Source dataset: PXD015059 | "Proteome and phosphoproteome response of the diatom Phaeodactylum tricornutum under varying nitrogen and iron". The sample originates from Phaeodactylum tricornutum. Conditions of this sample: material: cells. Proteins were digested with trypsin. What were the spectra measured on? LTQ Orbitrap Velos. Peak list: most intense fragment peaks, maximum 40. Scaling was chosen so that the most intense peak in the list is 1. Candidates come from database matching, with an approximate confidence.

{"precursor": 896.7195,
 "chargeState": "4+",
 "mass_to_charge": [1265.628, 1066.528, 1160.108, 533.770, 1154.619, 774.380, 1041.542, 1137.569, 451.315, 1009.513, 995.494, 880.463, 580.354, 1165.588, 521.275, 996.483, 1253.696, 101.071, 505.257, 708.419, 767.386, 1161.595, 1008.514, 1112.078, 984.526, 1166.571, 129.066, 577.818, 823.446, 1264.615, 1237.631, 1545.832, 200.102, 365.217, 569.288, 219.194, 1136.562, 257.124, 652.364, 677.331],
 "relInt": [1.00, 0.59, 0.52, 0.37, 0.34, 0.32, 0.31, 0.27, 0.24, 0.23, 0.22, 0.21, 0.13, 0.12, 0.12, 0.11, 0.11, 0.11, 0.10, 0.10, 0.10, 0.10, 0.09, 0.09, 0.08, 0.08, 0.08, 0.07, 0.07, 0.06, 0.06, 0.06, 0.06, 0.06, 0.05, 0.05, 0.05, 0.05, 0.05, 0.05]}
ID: (+304.21)-AFEDELGAQPPLGFFDPLGLVADGDQEK(+304.21)
Certainty: almost certain
PTMs: an iTRAQ 8-plex tag on the N-terminus and an iTRAQ 8-plex tag on K28
Chemical formula: C149[13C]14H247N37[15N]2O51
Mass error: +4.1 ppm
Intensity explained: 69%
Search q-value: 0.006
Specificity: one end was not made by the enzyme
Interpreted peaks:
immonium Q: 101.071
int. GA: 129.066
int. AQ: 200.102
int. GAQ: 257.124
int. PPLG: 365.217
y1: 451.315
y7 2+: 533.770
y2: 580.354
b3: 652.364
int. PLGFFD: 677.331
y3: 708.419
b4: 767.386
y4: 823.446
y5: 880.463
y6: 995.494
b6: 1009.513
b7: 1066.528
b8: 1137.569
y19 2+: 1160.108
y8: 1165.588
a9: 1237.631
b9: 1265.628
y12: 1545.832